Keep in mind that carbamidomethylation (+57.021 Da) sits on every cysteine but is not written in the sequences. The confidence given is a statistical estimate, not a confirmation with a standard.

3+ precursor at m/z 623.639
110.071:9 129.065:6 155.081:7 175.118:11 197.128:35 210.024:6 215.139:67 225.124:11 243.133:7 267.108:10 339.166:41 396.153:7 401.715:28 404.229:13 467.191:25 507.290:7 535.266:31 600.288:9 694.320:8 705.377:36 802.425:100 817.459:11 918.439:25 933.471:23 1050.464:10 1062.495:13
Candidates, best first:
1. EINLAEHEMPGLMQTR 0.99
Elemental formula: C78H129N23O26S2 | Backbone bonds with an ion: 9 of 15 | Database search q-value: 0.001
Assignments: 110.071: immonium H; 155.081: internal PG; 175.118: y1; 215.139: a2; 225.124: b2-H2O; 243.133: b2; 267.108: internal EH; 339.166: b3-H2O; 396.153: internal EHE; 401.715: y7++; 404.229: y3; 467.191: internal AEHE; 535.266: y4; 600.288: y10++; 705.377: y6; 802.425: y7; 918.439: b8-H2O; 933.471: y8; 1050.464: b9-NH3; 1062.495: y9

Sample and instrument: The proteins packaged in purified particles of medusavirus, a large DNA virus from hot spring water that infects Acanthamoeba, were identified. A single shotgun proteomics run of the purified virions was acquired. Virions purified by sucrose gradient, lysed in 0.5% SDS at 65°C, TCA precipitated, reduced with DTT, alkylated with iodoacetamide, trypsin digested; nanoLC-MS/MS on EASY-nLC 1200 with Q Exactive Plus, Mascot search. Proteolysis was carried out with trypsin. Instrument used: Q Exactive Plus.